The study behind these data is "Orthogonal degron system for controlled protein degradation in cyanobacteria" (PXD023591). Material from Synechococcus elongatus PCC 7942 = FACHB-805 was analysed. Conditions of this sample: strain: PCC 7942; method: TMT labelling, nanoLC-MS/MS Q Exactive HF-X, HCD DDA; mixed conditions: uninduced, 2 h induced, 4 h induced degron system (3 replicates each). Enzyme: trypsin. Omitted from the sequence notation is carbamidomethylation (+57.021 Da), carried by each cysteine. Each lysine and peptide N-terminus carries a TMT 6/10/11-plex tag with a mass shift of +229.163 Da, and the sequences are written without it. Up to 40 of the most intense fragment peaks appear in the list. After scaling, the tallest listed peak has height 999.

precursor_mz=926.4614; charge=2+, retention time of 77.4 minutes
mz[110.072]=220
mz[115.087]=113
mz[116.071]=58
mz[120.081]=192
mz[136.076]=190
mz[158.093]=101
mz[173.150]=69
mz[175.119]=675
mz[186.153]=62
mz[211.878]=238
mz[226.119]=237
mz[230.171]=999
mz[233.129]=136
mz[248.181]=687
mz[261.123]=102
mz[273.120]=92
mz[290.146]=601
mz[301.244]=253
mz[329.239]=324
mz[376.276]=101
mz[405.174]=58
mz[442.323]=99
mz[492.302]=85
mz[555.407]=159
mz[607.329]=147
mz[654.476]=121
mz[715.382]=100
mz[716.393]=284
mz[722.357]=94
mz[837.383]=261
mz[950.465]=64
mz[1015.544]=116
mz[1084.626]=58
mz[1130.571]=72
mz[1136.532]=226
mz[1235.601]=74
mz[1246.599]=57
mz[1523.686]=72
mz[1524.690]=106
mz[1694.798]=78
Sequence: VYDDDLADVVIDDR (0.99)
Mods: only the fixed ones
Monoisotopic mass: 1850.9101 Da
Matched intensity: 63%
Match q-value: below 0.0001
Precursor neutral mass: 1850.908 Da
Stretches of unproven order: A7-D8, V10-I11
Ion assignments: 175.119 y1; 290.146 y2; 405.174 y3; 716.393 y6; 1015.544 y9; 1130.571 y10; 1523.686 y13; 329.239 b1; 492.302 b2; 607.329 b3; 722.357 b4; 837.383 b5; 950.465 b6; 1136.532 b8; 1235.601 b9; 158.093 y1-17; 273.120 y2-17; 301.244 a1; 136.076 Imm-Y; 230.171 whole tag; 1524.690 y13 13C